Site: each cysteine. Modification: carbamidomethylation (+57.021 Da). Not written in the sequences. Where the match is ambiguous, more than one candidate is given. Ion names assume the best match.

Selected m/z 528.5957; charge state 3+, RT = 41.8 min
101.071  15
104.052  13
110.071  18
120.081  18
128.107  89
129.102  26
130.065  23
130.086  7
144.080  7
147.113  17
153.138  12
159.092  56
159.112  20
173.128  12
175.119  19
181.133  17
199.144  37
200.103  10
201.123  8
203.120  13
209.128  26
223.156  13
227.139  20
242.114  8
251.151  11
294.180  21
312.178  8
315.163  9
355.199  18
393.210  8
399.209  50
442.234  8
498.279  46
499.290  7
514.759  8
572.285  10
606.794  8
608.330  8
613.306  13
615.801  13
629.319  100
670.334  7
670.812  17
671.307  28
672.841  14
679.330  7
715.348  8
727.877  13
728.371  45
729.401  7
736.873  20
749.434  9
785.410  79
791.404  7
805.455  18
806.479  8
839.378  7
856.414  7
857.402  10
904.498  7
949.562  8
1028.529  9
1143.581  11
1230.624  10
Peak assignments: [(175.119, "y1 +R"), (312.178, "y2 +H"), (399.209, "y3 +S"), (498.279, "y4 +V"), (629.319, "y5 +M"), (315.163, "y5++"), (785.410, "y7 +GV"), (393.210, "y7++"), (514.759, "y9++ +GW"), (679.330, "y12++ +QSN"), (227.139, "b2 +(+42.01)-LA"), (355.199, "b3 +Q"), (442.234, "b4 +S"), (670.812, "y12-NH3++"), (209.128, "b2-H2O"), (839.378, "b8-NH3"), (128.107, "a1"), (199.144, "a2"), (200.103, "int. AQ"), (101.071, "immonium Q"), (104.052, "immonium M"), (110.071, "immonium H"), (159.092, "immonium W")]
Sequences that fit:
  (+42.01)-LAQSNGWGVMVSHR - near certain
Chemical formula: C68H106N22O20S | Precursor error: -1.4 ppm | Matched intensity: 55% | Source protein: Beta-enolase (ENO3, P13929) | Protein's organism: Homo sapiens | Neutral mass: 1582.765 Da | Order not shown by the fragments: L1-A2, G6-W7, G8-V9

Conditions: Material from Homo sapiens was analysed. The proteins underwent trypsin digestion. Peptides were fragmented with HCD.